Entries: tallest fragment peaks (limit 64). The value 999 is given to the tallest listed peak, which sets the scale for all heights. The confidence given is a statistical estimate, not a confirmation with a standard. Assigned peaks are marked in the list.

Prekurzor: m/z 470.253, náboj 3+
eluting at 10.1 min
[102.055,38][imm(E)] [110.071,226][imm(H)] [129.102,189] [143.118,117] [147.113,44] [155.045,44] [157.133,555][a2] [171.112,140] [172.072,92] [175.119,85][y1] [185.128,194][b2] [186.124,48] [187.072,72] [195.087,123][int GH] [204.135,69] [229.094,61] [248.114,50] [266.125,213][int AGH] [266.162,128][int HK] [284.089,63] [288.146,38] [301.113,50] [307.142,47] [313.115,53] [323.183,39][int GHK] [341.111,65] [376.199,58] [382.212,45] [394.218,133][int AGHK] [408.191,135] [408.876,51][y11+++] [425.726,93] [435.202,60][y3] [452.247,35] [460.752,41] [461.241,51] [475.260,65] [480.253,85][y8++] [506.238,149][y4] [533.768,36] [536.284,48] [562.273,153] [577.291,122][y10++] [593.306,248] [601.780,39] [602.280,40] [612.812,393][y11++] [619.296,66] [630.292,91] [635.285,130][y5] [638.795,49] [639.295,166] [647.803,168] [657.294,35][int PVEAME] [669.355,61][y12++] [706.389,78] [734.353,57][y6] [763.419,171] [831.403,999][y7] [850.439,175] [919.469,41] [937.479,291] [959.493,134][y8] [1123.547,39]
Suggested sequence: ALAGHKPVEAMER [confident, 99%]
Molecular formula: C60H101N19O18S
Theoretical neutral mass: 1407.7293 Da
From protein: Transcription termination factor Rho (rho, B2UQ10)
Position in protein: 625-637
Precursor neutral mass: 1407.737 Da
Probably co-isolated: LGNGESSGLGKTCGK, charge 3, m/z 469.90; its peaks: y1 147.113, b2 171.112, y2 204.135, y3 307.142, y4 408.191, y5 536.284, y6 593.306, y7 706.389, y10 937.479, y12 1123.547

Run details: Sample species: Akkermansia muciniphila ATCC BAA-835. Digested with trypsin. The fragmentation method was HCD, and the measurements were made on Orbitrap Exploris 480.